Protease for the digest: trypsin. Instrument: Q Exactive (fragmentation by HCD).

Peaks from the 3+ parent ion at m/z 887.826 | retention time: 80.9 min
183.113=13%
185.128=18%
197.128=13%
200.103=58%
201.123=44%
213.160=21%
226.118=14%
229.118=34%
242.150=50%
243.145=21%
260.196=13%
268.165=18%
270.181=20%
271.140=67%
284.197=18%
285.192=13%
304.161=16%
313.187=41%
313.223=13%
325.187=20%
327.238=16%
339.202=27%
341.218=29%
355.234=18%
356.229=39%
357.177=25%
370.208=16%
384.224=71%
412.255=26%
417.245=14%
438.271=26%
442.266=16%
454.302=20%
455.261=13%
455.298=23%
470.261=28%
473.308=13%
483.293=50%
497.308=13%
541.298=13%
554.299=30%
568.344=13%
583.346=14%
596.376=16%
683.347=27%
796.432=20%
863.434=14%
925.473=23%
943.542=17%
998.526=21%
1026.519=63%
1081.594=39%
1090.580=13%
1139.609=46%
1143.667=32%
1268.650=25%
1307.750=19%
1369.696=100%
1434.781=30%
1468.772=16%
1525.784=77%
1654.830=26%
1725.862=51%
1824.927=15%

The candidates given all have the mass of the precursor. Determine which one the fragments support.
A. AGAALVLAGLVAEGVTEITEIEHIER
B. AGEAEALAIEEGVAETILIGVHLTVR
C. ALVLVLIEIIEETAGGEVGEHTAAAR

A, AGAALVLAGLVAEGVTEITEIEHIER. Matched b and y fragment ions: 21 for A, 2 for B and 2 for C.

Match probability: 99%
Identified fragments: int VT-H2O = 183.113, int AL = 185.128, b3 = 200.103, int VT = 201.123, int LV = 213.160, int LAG = 242.150, a4 = 243.145, int GLV = 270.181, b4 = 271.140, int ALV = 284.197, y2 = 304.161, int GAAL = 313.187, int VLAG = 341.218, int AALV = 355.234, a5 = 356.229, int VAEG = 357.177, b5 = 384.224, y3 = 417.245, a6 = 455.298, b6 = 483.293, y4 = 554.299, b7 = 596.376, y5 = 683.347, y6 = 796.432, y15²⁺ = 863.434, y7 = 925.473, y8 = 1026.519, y9 = 1139.609, y10 = 1268.650, y11 = 1369.696, y12 = 1468.772, y13 = 1525.784, y14 = 1654.830, y15 = 1725.862, y16 = 1824.927